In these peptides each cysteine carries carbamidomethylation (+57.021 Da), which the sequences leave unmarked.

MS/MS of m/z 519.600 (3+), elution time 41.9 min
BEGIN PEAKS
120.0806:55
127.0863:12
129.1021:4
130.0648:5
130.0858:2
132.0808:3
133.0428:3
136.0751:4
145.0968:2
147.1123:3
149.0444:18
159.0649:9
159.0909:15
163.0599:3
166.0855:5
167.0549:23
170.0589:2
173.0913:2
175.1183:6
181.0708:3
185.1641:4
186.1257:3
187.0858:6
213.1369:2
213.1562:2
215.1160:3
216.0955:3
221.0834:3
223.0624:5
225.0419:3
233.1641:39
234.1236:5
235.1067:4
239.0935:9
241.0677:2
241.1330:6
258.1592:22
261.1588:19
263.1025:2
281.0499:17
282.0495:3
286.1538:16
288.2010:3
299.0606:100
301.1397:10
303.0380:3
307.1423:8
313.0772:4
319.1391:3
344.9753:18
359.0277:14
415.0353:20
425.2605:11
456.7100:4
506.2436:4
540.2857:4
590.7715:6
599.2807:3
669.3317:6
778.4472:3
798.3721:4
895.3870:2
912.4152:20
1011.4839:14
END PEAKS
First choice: FLVWVNEEDHLR
Posterior probability: 0.99
PTMs: none; Elemental formula: C72H105N19O20; Share of listed intensity explained: 35%; Backbone bonds with an ion: 10 of 11; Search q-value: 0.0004; Source protein: Creatine kinase M-type (Ckm, P07310); Position in protein: 225-236; Species: Mus musculus; Neutral mass: 1555.778 Da; Termini: one end was not made by the enzyme
Peaks accounted for:
imm(F): 120.0806
imm(W): 159.0909
y1: 175.1183
y3(2+): 213.1369
a2: 233.1641
b2: 261.1588
y2: 288.2010
y3: 425.2605
y7(2+): 456.7100
y8(2+): 506.2436
y4: 540.2857
y9-17(2+): 590.7715
y9(2+): 599.2807
y5: 669.3317
y6: 798.3721
y7-17: 895.3870
y7: 912.4152
y8: 1011.4839

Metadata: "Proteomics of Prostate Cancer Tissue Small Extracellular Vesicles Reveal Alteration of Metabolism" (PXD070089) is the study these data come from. Species of origin: Mus musculus. Sample conditions: material: prostate tissue small extracellular vesicles; extract: ultracentrifugation with iodixanol density cushion. Proteolytic enzyme: trypsin. Instrument: Q Exactive HF; fragmentation: HCD.